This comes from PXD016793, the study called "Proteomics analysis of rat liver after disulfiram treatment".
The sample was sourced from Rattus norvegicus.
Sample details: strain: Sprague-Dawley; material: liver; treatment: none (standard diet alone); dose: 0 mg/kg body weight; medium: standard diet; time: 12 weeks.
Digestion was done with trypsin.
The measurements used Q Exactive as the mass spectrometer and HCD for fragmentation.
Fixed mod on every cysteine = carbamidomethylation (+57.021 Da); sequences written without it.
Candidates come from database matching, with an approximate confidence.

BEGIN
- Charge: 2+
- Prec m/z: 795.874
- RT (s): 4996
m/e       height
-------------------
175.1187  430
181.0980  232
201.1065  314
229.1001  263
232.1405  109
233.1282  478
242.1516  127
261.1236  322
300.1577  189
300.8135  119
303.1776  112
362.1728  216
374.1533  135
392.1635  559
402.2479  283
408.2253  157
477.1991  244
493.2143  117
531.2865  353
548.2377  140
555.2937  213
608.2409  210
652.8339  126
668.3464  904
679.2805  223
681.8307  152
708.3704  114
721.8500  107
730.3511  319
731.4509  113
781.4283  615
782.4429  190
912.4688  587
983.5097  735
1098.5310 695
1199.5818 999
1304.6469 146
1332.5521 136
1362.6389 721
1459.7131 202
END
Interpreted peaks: 175.1187: y(1) +R | 303.1776: y(2) +Q | 402.2479: y(3) +V | 531.2865: y(4) +E | 668.3464: y(5) +H | 781.4283: y(6) +I | 912.4688: y(7) +M | 983.5097: y(8) +A | 1098.5310: y(9) +D | 1199.5818: y(10) +T | 1362.6389: y(11) +Y | 681.8307: y(11)++ | 1459.7131: y(12) +P | 730.3511: y(12)++ | 229.1001: b(2) +MP | 392.1635: b(3) +Y | 493.2143: b(4) +T | 608.2409: b(5) +D | 679.2805: b(6) +A | 721.8500: y(12)-NH3++ | 374.1533: b(3)-H2O | 201.1065: a(2) | 233.1282: int. PY-CO | 261.1236: int. PY | 362.1728: int. PYT | 477.1991: int. PYTD | 548.2377: int. PYTDA
Peptide: MPYTDAMIHEVQR, probability 0.99
Mods: none
Matched intensity: 84%
Bond coverage: 12 of 12